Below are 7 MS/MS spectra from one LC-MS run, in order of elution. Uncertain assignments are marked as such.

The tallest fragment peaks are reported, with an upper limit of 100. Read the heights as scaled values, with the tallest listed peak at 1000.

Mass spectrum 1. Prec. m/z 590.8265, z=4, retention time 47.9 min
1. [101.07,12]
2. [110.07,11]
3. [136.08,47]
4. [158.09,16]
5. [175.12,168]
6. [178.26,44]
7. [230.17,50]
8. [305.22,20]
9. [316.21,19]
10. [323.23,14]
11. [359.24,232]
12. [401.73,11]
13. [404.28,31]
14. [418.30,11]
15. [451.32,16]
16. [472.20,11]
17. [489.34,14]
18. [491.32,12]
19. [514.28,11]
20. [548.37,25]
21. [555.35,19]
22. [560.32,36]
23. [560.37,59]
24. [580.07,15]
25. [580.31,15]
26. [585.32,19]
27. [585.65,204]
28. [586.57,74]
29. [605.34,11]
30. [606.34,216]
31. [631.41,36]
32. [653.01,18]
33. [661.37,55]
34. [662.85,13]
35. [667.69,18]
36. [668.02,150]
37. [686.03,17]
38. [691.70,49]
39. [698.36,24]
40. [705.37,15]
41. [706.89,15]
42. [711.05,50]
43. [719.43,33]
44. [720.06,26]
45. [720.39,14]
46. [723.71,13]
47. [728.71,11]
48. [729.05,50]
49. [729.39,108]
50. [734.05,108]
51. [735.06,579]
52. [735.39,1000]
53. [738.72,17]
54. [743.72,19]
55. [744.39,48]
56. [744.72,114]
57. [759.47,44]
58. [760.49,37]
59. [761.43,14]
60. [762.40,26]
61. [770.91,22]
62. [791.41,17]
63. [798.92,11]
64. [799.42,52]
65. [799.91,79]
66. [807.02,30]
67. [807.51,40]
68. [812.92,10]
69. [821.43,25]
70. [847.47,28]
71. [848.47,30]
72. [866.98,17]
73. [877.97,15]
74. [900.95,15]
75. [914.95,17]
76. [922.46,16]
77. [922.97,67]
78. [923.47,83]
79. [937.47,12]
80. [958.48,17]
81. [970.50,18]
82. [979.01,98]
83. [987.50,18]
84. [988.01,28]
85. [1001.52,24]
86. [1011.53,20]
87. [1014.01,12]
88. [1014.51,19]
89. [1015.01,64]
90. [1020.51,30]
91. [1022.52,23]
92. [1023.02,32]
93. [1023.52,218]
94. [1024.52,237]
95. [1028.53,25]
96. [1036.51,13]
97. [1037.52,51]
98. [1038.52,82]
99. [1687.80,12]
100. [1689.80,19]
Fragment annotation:
175.12	y1 +R
359.24	y3 +AL
706.89	y10 2+
770.91	y11 2+ +Q
514.28	y11 3+
821.43	y12 2+ +T
877.97	y13 2+ +L
585.65	y13 3+
979.01	y15 2+ +SD
653.01	y15 3+
404.28	b1 +[TMTpro]-V
491.32	b2 +S
606.34	b3 +D
719.43	b4 +L
1001.52	b13 2+
158.09	y1-NH3
662.85	y9-NH3 2+
698.36	y10-NH3 2+
762.40	y11-NH3 2+
812.92	y12-NH3 2+
970.50	y15-NH3 2+
1028.53	b14-NH3 2+
586.57	precursor-NH3 4+
101.07	Q immonium
305.22	cleaved tag
Putative peptide: [TMTpro]-VSDLTQAANK[TMTpro]NNDALR, carrying a sodium ion in place of a proton (+21.982 Da) at an undetermined site, 0.90

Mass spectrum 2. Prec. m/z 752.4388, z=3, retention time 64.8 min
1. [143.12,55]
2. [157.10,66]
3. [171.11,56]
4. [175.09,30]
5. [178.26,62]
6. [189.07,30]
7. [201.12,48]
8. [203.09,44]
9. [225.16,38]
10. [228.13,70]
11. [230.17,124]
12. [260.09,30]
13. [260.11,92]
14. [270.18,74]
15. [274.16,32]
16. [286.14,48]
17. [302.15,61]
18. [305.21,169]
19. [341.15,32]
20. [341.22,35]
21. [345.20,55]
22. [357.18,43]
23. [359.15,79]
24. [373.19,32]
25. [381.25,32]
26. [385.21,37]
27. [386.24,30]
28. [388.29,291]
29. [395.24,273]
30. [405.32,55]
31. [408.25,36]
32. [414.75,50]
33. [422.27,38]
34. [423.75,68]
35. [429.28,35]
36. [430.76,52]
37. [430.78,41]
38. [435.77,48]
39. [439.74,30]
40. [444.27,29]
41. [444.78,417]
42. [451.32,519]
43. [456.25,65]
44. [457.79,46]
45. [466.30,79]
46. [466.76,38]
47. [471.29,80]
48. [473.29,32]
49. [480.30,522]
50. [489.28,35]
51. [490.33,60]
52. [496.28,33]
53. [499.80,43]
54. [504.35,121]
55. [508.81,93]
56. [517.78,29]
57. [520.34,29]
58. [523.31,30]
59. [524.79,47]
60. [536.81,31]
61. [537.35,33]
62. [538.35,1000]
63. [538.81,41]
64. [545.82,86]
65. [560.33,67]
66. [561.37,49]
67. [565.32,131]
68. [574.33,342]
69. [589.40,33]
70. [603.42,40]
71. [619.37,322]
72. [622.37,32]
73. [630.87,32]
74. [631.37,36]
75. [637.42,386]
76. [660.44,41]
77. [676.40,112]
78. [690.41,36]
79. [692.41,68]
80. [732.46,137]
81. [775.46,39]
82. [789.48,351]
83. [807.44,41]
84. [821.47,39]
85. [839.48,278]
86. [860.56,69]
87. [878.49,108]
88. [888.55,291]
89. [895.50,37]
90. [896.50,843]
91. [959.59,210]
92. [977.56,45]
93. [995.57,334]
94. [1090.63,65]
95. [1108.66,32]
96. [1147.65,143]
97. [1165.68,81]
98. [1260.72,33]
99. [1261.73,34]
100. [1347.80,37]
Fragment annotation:
451.32	y1 +K[TMTpro]
538.35	y2 +S
637.42	y3 +V
839.48	y5 +SD
896.50	y6 +G
995.57	y7 +V
1108.66	y8 +I
1165.68	y9 +G
504.35	b2 +K[TMTpro]A
619.37	b3 +D
732.46	b4 +I
789.48	b5 +G
395.24	b5 2+
888.55	b6 +V
444.78	b6 2+
959.59	b7 +A
480.30	b7 2+
1090.63	b8 +M
545.82	b8 2+
1147.65	b9 +G
574.33	b9 2+
1260.72	b10 +I
630.87	b10 2+
520.34	y2-H2O
821.47	y5-H2O
878.49	y6-H2O
977.56	y7-H2O
386.24	b5-H2O 2+
435.77	b6-H2O 2+
471.29	b7-H2O 2+
536.81	b8-H2O 2+
565.32	b9-H2O 2+
405.32	a1
143.12	internal IG-CO
157.10	internal GV
171.11	internal IG
175.09	internal AM-CO
189.07	internal MG
203.09	internal AM
228.13	internal GVA
260.09	internal GSD
260.11	internal AMG
270.18	internal IGV
286.14	internal DIG
302.15	internal VAM
341.22	internal IGVA
357.18	internal ADIG
359.15	internal VGSD
373.19	internal AMGI
385.21	internal DIGV
305.21	cleaved tag
631.37	b10 2+ M+1
1261.73	b10 M+1
Putative peptide: K[TMTpro]ADIGVAMGIVGSDVSK[TMTpro], 0.95
Modifications: a TMTpro tag on K1 and a TMTpro tag on K17
Theoretical neutral mass: 2254.2852 Da
Mass error: +4.2 ppm
Share of listed intensity explained: 77%

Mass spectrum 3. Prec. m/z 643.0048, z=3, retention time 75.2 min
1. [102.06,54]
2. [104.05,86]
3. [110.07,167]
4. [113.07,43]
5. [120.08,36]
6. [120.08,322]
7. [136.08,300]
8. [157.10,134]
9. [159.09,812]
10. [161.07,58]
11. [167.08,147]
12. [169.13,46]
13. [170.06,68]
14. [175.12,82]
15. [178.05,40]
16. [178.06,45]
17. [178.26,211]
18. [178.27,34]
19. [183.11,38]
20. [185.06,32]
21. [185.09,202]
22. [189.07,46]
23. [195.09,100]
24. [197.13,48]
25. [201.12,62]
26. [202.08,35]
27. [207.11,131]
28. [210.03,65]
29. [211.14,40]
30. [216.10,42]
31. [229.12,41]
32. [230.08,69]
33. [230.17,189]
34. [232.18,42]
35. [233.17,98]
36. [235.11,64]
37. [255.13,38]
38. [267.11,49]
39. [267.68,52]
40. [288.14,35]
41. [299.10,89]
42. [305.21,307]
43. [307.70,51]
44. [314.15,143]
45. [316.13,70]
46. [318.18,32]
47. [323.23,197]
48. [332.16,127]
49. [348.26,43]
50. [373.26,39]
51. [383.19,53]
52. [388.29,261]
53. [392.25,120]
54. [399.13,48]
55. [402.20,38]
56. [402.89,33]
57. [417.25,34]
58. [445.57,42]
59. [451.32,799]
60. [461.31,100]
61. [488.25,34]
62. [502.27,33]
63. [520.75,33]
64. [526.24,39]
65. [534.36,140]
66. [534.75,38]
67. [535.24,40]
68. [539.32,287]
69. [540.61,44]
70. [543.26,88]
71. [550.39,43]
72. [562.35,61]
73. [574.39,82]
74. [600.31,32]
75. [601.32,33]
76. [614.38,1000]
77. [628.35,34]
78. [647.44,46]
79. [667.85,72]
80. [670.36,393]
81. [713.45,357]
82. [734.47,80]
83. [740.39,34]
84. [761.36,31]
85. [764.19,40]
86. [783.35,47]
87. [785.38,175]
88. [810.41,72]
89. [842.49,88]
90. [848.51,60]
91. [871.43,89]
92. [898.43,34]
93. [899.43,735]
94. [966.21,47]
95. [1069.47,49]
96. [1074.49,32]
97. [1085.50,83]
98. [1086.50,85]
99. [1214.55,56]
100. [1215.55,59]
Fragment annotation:
451.32	y1 +K[TMTpro]
614.38	y2 +Y
307.70	y2 2+
713.45	y3 +V
842.49	y4 +E
392.25	b1 +[TMTpro]-S
539.32	b2 +F
670.36	b3 +M
785.38	b4 +N[Deamidated]
899.43	b5 +N
1214.55	b7 +WE
871.43	a5
201.12	internal EV-CO
202.08	internal N[Deamidated]N-CO
229.12	internal EV
230.08	internal N[Deamidated]N
288.14	internal WE-CO
316.13	internal WE
102.06	E immonium
104.05	M immonium
120.08	F immonium
136.08	Y immonium
159.09	W immonium
305.21	cleaved tag
1215.55	b7 M+1
Putative peptide: [TMTpro]-SFMN[Deamidated]NWEVYK[TMTpro], 0.95
Modifications: a TMTpro tag on the N-terminus, deamidation on N4 and a TMTpro tag on K10
Theoretical neutral mass: 1925.9843 Da
Mass error: +4.3 ppm
Share of listed intensity explained: 55%

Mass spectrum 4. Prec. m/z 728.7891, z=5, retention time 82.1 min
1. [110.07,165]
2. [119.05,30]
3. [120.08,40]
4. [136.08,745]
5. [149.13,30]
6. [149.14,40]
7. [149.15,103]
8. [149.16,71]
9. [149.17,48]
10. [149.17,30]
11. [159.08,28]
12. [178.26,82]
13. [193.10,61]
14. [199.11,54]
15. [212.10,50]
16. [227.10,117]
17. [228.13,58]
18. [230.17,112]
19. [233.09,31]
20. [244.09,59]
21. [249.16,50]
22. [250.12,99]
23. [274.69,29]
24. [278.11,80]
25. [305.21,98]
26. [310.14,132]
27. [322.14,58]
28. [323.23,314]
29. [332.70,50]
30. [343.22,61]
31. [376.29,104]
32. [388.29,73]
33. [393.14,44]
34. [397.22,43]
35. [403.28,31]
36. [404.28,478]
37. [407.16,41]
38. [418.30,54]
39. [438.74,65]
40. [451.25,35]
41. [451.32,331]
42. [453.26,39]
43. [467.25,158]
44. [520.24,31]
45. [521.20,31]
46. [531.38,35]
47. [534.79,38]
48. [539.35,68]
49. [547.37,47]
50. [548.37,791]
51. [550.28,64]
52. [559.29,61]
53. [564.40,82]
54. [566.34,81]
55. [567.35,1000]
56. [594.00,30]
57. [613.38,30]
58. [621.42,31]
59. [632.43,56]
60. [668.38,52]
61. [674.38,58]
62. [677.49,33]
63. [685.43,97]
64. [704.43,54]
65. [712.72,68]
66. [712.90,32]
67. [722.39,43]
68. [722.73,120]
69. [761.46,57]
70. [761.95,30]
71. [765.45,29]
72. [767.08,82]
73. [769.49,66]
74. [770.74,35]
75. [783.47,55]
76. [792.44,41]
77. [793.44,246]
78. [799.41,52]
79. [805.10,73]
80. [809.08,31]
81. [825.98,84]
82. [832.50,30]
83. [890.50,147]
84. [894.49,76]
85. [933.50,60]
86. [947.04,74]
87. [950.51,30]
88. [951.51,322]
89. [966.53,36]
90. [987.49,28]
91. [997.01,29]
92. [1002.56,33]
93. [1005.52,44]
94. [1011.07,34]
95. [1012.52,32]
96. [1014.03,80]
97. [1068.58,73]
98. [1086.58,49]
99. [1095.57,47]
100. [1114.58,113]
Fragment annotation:
451.32	y1 +K[TMTpro]
793.44	y6
397.22	y6 2+
894.49	y7 +T
1095.57	y9 +NS
418.30	b1 +[TMTpro]-L
531.38	b2 +L
438.74	y7-H2O 2+
632.43	a3
305.21	cleaved tag
Putative peptide: [TMTpro]-LLEGEESRLSGDGMGPVNISVVNSTGGNGGK[TMTpro] via the M+1 peak, 0.50; alternatively another sequence or form, 0.50

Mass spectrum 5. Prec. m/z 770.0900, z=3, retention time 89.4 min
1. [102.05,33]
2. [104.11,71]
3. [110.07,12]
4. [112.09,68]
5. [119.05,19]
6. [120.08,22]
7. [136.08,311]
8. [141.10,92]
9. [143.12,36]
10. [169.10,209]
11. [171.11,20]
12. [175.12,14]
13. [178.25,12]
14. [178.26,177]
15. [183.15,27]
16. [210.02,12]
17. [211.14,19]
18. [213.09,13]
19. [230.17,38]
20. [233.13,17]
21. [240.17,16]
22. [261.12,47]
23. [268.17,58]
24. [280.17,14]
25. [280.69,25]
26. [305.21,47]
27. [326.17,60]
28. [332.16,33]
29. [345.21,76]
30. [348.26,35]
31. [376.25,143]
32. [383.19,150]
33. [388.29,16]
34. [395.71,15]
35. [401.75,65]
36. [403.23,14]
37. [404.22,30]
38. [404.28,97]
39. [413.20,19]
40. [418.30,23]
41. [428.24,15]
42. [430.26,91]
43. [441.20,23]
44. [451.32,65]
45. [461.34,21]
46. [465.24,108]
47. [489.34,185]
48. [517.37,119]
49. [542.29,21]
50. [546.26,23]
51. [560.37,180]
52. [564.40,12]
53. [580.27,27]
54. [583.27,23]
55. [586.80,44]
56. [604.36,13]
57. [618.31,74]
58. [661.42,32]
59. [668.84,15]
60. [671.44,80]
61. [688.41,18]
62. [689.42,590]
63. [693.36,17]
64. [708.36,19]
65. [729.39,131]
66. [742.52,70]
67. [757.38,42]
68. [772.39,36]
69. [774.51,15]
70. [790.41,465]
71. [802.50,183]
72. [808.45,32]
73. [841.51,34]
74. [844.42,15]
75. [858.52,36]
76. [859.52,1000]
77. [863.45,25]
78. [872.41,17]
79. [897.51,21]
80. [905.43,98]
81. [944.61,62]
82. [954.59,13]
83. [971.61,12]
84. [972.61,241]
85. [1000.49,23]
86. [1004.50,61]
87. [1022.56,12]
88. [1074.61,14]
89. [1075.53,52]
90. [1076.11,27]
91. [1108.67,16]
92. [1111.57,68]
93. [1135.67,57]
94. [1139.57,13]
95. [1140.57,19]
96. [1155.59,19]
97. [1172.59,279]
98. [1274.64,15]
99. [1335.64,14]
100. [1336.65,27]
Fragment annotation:
451.32	y1 +K[TMTpro]
418.30	b1 +[TMTpro]-L
489.34	b2 +A
560.37	b3 +A
689.42	b4 +E
859.52	b6 +GI
1135.67	b8 +YI
841.51	b6-H2O
461.34	a2
661.42	a4
102.05	E immonium
136.08	Y immonium
305.21	cleaved tag
Putative peptide: [TMTpro]-LAAEGIYIN[Deamidated]MNAYQK[TMTpro], 0.30; alternatively [TMTpro]-LAAEGIYINMN[Deamidated]AYQK[TMTpro], 0.20; alternatively [TMTpro]-LAAEGIYINMNAYQK[TMTpro] via the M+1 peak, 0.20; alternatively [TMTpro]-LAAEGIYINMNAYQ[Deamidated]K[TMTpro], 0.10; alternatively another sequence or form, 0.20
A deamidated peptide is hard to tell from a heavier isotope of the unmodified one.

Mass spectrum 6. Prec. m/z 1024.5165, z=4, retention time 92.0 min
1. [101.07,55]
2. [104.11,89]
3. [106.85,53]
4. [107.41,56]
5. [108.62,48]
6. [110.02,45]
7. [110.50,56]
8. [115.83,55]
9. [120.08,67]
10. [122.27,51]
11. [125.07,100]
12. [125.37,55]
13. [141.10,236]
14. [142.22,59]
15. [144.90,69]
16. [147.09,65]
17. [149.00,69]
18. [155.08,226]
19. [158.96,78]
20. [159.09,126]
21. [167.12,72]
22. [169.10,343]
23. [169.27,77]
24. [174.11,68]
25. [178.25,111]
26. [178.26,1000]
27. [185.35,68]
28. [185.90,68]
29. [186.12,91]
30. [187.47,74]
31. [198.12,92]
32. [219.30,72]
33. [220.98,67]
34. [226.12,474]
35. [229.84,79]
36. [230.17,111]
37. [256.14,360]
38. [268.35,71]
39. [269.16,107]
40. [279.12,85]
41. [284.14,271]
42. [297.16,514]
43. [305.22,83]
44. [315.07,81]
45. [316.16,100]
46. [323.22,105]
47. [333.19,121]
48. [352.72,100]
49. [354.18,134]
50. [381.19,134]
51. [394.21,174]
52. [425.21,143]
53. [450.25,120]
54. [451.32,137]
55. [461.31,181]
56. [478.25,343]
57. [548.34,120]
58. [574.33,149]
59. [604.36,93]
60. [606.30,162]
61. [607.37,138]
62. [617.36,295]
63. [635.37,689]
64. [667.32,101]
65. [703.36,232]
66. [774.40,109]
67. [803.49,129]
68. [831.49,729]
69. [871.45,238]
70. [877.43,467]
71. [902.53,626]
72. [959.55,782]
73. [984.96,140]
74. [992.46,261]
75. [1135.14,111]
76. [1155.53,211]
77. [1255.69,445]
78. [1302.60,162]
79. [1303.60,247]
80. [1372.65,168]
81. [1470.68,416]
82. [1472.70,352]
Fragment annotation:
333.19	y3 +ASR
574.33	y5 +QI
877.43	y8 +SSE
992.46	y9 +D
1155.53	y10 +Y
1302.60	y11 +F
1470.68	y13 +PA
984.96	y17 2+
461.31	b2 +[TMTpro]-GV
548.34	b3 +S
635.37	b4 +S
831.49	b6 +PV
902.53	b7 +A
959.55	b8 +G
1255.69	b11 +PAQ
316.16	y3-NH3
617.36	b4-H2O
607.37	a4
803.49	a6
226.12	internal AGP
297.16	internal PAQ
354.18	internal GPAQ
381.19	internal PPW
394.21	internal PAQP
478.25	internal PPPW
606.30	internal PPWPQ
667.32	internal PAPWSQ
703.36	internal PPPWPQ
101.07	Q immonium
120.08	F immonium
159.09	W immonium
305.22	cleaved tag
1303.60	y11 M+1
Putative peptide: [TMTpro]-GVSSPVAGPAQPPPWPQPAPWSQPAFYDSSEQIASR via the M+1 peak, 0.85; alternatively another sequence or form, 0.15
Modifications: a TMTpro tag on the N-terminus
Theoretical neutral mass: 4093.0295 Da
Share of listed intensity explained: 58%

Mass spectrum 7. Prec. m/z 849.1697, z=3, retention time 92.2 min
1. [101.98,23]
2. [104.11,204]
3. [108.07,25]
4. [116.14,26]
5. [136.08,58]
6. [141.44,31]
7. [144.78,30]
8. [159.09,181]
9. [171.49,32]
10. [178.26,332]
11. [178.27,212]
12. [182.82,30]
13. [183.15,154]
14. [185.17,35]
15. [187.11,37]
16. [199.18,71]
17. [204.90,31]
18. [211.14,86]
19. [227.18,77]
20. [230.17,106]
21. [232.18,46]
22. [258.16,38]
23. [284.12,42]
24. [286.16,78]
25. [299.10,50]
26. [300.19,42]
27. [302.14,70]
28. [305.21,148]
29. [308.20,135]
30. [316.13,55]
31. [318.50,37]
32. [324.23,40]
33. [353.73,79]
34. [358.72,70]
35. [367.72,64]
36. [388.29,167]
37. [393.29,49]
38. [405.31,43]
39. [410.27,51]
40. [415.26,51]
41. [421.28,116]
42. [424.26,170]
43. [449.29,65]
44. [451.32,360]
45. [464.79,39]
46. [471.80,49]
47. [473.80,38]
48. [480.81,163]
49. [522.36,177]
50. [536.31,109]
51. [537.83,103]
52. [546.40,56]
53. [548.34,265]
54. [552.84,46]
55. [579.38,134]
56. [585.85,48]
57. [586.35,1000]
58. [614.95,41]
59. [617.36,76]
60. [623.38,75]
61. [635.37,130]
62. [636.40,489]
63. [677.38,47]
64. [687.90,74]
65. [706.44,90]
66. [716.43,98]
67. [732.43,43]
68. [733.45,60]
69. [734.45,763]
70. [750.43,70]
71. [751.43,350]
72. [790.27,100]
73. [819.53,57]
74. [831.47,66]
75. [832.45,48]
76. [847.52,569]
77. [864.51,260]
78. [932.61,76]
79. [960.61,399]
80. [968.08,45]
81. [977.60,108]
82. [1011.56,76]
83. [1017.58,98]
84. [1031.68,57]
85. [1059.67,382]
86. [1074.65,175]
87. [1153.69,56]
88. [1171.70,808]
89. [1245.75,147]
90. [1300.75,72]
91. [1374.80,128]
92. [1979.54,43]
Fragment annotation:
451.32	y1 +K[TMTpro]
522.36	y2 +A
579.38	y3 +G
636.40	y4 +G
751.43	y5 +D
864.51	y6 +I
977.60	y7 +I
1074.65	y8 +P
537.83	y8 2+
1171.70	y9 +P
586.35	y9 2+
1300.75	y10 +E
548.34	b2 +K[TMTpro]D
635.37	b3 +S
367.72	b4 2+ +V
847.52	b5 +L
424.26	b5 2+
960.61	b6 +L
480.81	b6 2+
1059.67	b7 +V
1245.75	b8 +W
623.38	b8 2+
1374.80	b9 +E
687.90	b9 2+
1153.69	y9-H2O
617.36	b3-H2O
716.43	b4-H2O
358.72	b4-H2O 2+
415.26	b5-H2O 2+
471.80	b6-H2O 2+
405.31	a1
819.53	a5
932.61	a6
1031.68	a7
183.15	internal PI-CO
187.11	internal SV
199.18	internal LL-CO
211.14	internal PI
227.18	internal LL
258.16	internal VW-CO
284.12	internal DSV-H2O
286.16	internal VW
300.19	internal SVL
302.14	internal DSV
308.20	internal PPI
316.13	internal WE
324.23	internal PII
421.28	internal PPII
536.31	internal PPIID
159.09	W immonium
305.21	cleaved tag
Putative peptide: K[TMTpro]DSVLLVWEPPIIDGGAK[TMTpro], 0.99
Modifications: a TMTpro tag on K1 and a TMTpro tag on K18
Theoretical neutral mass: 2544.4813 Da
Mass error: +2.4 ppm
Share of listed intensity explained: 71%

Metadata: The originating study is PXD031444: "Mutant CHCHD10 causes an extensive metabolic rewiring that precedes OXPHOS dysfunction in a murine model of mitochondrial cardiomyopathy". The sample originates from Mus musculus. Sample details: material: heart. Protease: trypsin. MS2 spectra: HCD, acquired on Orbitrap Fusion Lumos.